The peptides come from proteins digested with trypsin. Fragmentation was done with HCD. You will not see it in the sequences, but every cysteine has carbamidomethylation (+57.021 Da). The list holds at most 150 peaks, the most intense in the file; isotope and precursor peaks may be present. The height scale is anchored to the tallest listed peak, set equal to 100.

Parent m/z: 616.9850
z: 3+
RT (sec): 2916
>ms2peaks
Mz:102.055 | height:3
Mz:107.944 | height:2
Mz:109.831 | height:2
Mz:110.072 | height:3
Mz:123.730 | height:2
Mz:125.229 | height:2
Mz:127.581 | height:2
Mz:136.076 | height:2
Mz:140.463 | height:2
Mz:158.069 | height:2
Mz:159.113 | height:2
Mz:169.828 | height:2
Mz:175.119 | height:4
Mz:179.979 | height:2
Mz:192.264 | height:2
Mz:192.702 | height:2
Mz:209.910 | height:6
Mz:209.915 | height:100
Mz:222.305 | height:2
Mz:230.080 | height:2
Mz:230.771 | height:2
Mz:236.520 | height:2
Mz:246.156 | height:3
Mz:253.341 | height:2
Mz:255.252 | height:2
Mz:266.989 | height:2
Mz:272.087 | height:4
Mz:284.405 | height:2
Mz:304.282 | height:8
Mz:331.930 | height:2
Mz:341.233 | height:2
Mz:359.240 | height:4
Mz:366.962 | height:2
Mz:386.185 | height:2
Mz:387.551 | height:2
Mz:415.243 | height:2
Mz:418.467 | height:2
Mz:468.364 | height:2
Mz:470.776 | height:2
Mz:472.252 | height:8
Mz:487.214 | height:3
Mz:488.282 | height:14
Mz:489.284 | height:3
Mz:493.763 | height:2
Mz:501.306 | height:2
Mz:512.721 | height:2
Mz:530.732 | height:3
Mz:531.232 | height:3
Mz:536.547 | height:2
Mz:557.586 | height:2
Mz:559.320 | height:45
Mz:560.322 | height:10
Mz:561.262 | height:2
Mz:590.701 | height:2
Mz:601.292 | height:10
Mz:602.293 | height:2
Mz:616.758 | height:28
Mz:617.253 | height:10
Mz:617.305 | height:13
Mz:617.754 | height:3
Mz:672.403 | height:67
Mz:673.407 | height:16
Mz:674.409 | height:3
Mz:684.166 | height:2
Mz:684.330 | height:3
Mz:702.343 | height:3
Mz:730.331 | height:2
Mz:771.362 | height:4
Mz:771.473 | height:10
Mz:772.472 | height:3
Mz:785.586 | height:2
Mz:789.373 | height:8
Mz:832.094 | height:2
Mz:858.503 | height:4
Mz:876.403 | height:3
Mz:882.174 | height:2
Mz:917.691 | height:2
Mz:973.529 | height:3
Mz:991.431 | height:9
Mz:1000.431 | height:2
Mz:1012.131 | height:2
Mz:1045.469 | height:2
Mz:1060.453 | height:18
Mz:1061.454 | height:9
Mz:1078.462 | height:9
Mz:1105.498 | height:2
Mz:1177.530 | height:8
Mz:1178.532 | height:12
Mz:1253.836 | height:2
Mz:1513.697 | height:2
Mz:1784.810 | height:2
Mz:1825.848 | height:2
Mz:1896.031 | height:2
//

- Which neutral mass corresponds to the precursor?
  1847.933 Da [(m/z − 1.00728) × 3].

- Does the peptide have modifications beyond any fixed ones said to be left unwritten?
  No, there is none to report.

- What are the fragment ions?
  672.40 y6, 559.32 y5, 1060.45 b10-H2O, 673.41 y6 M+1, 488.28 y4, 560.32 y5 M+1, 601.29 b5, 771.47 y7, 1078.46 b10, 1061.45 b10-H2O M+1, 991.43 b9, 472.25 b4, 1177.53 b11, 789.37 b7, 359.24 y3, 858.50 y8, 175.12 y1, 771.36 b7-H2O, 530.73 b10-H2O++, 489.28 y4 M+1, 876.40 b8, 246.16 y2, 102.06 immonium E, 531.23 b10-H2O++ M+1, 702.34 b6, 772.47 y7 M+1, 684.33 b6-H2O, 674.41 y6 M+2, 973.53 y9, 487.21 b9-H2O++, 602.29 b5 M+1, 386.19 b7-H2O++

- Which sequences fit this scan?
  RDTVETSSDSVIAEIAR
Confidence in the match: almost certain

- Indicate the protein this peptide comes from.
  Protein SLX4IP (SLX4IP, Q5VYV7), residues 187 to 203.

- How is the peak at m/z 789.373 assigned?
  The peak at m/z 789.373 belongs to b7, i.e. the first 7 residues (RDTVETS), charge 1+.

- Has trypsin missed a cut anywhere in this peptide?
  1, after R1.

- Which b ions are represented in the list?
  b4, b5, b6, b7, b8, b9, b10 and b11.